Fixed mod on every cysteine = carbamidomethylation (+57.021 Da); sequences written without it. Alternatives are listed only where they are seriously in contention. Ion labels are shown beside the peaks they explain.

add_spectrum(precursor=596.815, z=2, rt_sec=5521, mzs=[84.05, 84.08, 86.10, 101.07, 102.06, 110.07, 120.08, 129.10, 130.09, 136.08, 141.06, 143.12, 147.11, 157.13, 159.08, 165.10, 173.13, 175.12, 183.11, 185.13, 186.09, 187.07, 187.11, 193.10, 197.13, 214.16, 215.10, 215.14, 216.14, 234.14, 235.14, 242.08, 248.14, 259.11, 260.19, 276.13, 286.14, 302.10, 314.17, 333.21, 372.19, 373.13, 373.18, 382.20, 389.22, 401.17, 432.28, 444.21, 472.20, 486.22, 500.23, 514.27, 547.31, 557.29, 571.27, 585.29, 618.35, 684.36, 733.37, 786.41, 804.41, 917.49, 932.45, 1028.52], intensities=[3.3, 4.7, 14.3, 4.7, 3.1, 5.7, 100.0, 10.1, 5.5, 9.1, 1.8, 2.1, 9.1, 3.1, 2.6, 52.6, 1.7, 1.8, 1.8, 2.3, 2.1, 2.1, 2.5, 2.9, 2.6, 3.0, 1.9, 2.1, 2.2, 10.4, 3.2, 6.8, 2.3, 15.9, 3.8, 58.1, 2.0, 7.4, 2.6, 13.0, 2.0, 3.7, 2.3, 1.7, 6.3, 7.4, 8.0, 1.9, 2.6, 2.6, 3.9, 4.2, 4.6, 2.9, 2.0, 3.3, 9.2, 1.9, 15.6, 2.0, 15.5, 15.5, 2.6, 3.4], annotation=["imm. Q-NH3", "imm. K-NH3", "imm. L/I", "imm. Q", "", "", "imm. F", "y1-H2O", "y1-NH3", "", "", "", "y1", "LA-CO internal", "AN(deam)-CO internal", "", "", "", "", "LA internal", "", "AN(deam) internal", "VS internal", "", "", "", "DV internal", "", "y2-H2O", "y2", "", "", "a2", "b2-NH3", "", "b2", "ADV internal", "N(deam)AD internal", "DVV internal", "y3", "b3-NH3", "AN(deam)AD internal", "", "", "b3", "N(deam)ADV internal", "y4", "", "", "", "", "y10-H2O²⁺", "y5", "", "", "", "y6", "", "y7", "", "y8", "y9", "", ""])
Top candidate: FQLAN(deam)ADVVSK
Chance of being right: 99%
PTMs: deamidation on N5
Molecular formula: C53H85N13O18
Bonds covered: 9 of 10
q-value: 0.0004
Protein match: ATP synthase-coupling factor 6, mitochondrial (atp-4, O16517)
Residues: 62-72
Species: Caenorhabditis elegans

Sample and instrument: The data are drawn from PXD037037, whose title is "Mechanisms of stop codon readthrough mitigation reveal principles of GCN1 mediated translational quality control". Species listed for the study: Caenorhabditis elegans and Homo sapiens. The peptides come from proteins digested with trypsin. MS instrument: Q Exactive HF | fragmentation: HCD.